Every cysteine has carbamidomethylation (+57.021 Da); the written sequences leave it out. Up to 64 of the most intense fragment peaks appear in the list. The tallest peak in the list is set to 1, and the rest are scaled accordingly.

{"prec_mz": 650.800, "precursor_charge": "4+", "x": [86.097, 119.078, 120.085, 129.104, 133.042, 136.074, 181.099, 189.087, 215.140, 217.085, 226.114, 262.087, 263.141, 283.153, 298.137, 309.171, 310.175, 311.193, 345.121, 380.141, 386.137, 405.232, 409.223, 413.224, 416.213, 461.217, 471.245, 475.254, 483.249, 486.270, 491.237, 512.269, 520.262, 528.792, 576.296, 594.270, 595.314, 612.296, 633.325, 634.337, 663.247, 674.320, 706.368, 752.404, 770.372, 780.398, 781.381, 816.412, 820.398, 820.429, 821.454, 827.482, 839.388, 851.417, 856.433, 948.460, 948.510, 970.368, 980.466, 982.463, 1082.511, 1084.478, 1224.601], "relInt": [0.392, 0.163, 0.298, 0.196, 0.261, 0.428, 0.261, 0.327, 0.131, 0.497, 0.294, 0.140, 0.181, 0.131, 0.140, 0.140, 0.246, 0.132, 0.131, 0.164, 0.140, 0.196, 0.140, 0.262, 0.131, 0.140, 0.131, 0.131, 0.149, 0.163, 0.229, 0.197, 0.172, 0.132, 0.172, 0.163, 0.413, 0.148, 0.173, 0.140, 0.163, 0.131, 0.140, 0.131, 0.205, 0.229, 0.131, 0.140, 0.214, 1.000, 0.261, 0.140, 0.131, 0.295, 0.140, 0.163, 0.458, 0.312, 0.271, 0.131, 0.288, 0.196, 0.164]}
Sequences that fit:
1) TDSEDNPQTLLFSATCPQWVYK - 60%
Observed mass: 2599.171 Da
Peak labels: 820.43 -> y6, 217.09 -> b2, 136.07 -> immonium Y, 595.31 -> y4, 86.10 -> immonium L/I, 189.09 -> a2, 970.37 -> b9-H2O, 980.47 -> y7, 133.04 -> immonium C(cam), 310.18 -> y2, 706.37 -> y5-NH3

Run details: The sample comes from Homo sapiens. The digesting enzyme was trypsin. For these measurements the instrument was TripleTOF 5600.